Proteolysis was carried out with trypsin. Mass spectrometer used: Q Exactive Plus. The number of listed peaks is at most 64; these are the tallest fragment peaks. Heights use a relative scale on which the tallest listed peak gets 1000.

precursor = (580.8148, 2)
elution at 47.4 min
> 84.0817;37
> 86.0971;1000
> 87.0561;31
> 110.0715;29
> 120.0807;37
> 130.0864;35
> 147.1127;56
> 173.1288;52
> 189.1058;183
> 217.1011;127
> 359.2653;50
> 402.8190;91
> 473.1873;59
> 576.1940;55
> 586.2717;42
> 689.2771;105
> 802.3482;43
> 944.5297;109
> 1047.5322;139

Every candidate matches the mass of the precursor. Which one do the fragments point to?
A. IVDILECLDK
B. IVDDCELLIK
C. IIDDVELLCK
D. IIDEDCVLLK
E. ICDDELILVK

(E)
Matched b and y ions: 2 for A, 2 for B, 2 for C, 4 for D and 7 for E.

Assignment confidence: 0.99
Assigned peaks: 86.0971 (imm. L/I) | 189.1058 (a2) | 1047.5322 (y9) | 217.1011 (b2) | 944.5297 (y8) | 689.2771 (b6) | 473.1873 (internal-DDEL) | 147.1127 (y1) | 576.1940 (b5) | 359.2653 (y3) | 84.0817 (imm. K-NH3) | 130.0864 (y1-NH3)